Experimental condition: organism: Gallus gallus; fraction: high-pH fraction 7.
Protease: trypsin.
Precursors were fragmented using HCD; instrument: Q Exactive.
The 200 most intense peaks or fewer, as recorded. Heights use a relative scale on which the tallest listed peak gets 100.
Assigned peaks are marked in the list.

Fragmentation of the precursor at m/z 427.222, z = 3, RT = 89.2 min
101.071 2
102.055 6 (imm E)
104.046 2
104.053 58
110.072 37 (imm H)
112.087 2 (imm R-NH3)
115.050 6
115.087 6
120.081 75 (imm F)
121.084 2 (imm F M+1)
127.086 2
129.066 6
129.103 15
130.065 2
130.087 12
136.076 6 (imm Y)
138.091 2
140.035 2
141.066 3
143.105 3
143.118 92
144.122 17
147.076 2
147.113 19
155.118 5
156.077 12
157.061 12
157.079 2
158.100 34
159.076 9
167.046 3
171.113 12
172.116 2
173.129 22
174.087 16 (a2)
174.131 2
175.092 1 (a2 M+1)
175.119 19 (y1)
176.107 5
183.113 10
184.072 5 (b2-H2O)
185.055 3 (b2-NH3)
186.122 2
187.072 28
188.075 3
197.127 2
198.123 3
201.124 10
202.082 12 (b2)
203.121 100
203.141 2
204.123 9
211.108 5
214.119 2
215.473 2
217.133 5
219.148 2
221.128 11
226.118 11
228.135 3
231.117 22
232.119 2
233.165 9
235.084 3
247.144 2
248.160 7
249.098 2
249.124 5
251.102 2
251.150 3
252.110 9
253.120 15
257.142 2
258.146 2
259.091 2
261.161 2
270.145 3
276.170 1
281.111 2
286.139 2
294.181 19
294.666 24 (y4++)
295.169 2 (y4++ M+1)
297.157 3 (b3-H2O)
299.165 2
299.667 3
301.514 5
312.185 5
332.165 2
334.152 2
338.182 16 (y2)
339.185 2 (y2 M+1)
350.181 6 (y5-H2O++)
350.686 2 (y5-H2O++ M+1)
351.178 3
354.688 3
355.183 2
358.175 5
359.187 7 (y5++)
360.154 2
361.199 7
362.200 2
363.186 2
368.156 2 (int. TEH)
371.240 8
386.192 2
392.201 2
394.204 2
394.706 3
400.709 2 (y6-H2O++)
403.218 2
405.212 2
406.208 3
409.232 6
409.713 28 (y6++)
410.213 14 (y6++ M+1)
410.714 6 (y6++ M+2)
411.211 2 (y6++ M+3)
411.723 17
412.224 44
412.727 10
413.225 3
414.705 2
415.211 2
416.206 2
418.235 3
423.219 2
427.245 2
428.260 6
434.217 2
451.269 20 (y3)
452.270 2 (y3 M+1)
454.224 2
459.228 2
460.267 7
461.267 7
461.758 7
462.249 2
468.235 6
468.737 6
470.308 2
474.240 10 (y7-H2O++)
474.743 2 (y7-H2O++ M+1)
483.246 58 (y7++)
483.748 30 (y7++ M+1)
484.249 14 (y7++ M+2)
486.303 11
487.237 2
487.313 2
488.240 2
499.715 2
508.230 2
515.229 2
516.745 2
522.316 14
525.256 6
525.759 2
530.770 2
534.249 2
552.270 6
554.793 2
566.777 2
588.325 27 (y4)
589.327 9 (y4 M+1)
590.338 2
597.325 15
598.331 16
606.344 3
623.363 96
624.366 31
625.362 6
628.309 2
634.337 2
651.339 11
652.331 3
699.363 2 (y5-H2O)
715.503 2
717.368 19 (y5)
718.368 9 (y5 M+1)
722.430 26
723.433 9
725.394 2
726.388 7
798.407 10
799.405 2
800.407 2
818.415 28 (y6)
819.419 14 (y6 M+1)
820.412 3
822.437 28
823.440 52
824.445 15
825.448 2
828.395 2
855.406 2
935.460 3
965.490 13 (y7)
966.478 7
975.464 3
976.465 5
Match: NSIFTEHIYR 90%
Monoisotopic mass: 1278.6357 Da
Explained intensity: 30%
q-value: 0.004
Organism: Gallus gallus
Observed mass: 1278.644 Da
Order not shown by the fragments: N1-S2
Likely also present: GLGEVPQHVWR (3+, m/z 426.56): b2 171.11, b3 228.14, y2 361.20, y3 460.27, y4 597.33, y6 822.44